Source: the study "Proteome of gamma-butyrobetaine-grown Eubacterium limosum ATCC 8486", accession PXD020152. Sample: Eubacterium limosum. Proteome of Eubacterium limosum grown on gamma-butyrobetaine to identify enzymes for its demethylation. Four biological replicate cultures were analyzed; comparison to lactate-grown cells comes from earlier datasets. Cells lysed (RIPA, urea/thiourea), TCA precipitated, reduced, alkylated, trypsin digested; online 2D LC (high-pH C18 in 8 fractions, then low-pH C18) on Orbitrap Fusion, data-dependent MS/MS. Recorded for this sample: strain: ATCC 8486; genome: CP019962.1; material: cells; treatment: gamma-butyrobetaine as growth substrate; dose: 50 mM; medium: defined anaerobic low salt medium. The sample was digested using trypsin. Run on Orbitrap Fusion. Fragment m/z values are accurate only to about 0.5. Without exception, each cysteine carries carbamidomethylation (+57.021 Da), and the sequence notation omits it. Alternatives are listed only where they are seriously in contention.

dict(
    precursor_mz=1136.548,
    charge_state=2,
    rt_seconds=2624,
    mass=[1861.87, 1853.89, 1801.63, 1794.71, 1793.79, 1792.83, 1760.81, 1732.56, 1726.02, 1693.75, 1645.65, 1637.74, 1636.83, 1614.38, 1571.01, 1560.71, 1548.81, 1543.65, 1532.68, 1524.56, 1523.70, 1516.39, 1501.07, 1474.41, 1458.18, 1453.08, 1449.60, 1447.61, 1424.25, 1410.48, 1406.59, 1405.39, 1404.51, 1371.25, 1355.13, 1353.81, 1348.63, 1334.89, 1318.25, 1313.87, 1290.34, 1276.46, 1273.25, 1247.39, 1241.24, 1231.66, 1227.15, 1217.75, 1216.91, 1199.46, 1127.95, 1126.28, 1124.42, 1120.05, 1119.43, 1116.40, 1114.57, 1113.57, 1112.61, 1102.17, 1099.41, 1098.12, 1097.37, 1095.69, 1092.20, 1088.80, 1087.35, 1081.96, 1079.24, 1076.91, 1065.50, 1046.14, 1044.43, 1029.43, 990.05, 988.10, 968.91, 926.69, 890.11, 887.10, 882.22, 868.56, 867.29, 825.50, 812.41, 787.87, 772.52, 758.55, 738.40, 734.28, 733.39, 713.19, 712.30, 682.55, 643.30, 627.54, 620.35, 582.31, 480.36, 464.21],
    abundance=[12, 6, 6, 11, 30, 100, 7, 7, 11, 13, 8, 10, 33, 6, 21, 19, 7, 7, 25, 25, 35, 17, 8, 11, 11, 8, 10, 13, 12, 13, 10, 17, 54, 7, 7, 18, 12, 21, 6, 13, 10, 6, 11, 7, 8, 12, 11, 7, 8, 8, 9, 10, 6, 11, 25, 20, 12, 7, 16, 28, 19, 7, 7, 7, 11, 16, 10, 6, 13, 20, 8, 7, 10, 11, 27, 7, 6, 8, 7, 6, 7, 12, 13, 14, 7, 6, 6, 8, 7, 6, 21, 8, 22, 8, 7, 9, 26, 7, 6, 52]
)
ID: LAILTDIQGMEDFLGDMDFK
Match probability: 0.90
Molecular formula: C101H158N22O33S2 | Theoretical neutral mass: 2271.0803 Da | Explained intensity: 19% | Protein: Polyribonucleotide nucleotidyltransferase (pnp, A0AAC9QWQ6) | Taxon: Eubacterium limosum | Observed mass: 2271.081 Da
Peak identities: 1404.51 (y12); 1532.68 (y13); 712.30 (y6); 1560.71 (b14); 1405.39 (y12 M+1); 825.50 (y7); 1447.61 (b13); 1861.87 (y16); 868.56 (b8); 1087.35 (y9); 1044.43 (y18++); 627.54 (b6); 713.19 (y6 M+1); 1199.46 (y10-NH3); 1645.65 (y14); 1543.65 (b14-NH3); 988.10 (y17++); 1760.81 (y15)